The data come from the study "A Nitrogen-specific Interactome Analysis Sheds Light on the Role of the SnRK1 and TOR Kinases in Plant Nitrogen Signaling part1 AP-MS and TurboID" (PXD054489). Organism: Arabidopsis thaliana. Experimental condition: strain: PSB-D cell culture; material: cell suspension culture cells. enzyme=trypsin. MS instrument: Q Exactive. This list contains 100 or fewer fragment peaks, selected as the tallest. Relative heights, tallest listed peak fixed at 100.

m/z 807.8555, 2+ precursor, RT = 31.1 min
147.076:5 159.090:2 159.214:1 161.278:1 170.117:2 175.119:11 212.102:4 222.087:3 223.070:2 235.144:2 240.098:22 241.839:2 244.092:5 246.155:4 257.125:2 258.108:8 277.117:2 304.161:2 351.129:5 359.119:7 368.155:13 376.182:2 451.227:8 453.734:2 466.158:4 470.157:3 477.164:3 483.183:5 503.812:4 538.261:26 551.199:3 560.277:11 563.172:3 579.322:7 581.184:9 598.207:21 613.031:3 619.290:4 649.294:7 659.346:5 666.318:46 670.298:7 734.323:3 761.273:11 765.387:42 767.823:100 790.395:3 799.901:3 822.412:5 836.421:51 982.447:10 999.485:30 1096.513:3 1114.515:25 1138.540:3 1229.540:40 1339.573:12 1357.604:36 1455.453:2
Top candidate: EQQDDYAVQSFER
Conf.: 99%
Modifications: none; Molecular formula: C68H99N19O27; Calculated mass: 1613.6958 Da; Intensity explained: 65%; Bond coverage: 11 of 12; Neutral mass: 1613.696 Da
Fragment ions: 175.119: y1; 240.098: b2-18; 244.092: internal QD; 257.125: internal QQ; 258.108: b2; 277.117: internal FE; 304.161: y2; 359.119: internal QDD; 368.155: b3-18; 451.227: y3; 483.183: b4-18; 538.261: y4; 598.207: b5-18; 649.294: y5-17; 666.318: y5; 670.298: y11-18^2; 734.323: y12-18^2; 761.273: b6-18; 765.387: y6; 836.421: y7; 999.485: y8; 1114.515: y9; 1229.540: y10; 1357.604: y11